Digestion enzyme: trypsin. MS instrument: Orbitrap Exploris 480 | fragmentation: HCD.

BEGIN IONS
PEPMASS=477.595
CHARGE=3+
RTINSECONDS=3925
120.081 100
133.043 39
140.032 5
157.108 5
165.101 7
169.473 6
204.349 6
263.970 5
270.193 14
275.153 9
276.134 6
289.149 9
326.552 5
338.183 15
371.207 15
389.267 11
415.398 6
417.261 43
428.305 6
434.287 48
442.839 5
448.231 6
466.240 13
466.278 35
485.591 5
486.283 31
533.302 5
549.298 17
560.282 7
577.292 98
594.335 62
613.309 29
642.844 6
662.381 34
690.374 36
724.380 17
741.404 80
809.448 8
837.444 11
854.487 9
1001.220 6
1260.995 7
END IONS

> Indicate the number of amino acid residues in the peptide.
Residues: 10.

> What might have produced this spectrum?
RIFC(cam)IFQYRK (prob. 99%)

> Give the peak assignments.
120.081 imm F, 577.292 b4, 741.404 y5, 594.335 y4, 417.261 b3, 133.043 imm C(cam), 690.374 b5, 466.278 y3, 662.381 a5, 549.298 a4, 724.380 y5-NH3, 371.207 y5^2, 270.193 b2, 837.444 b6, 389.267 a3, 854.487 y6, 289.149 b4^2, 809.448 a6, 276.134 internal FQ, 448.231 internal QYR

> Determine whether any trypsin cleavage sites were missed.
2 altogether: after R1 and R9.

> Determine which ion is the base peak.
Assignment for m/z 120.081: imm F, i.e. the immonium ion of phenylalanine.

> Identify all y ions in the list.
y3, y4, y5 and y6.

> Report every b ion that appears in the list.
b2, b3, b4, b5 and b6.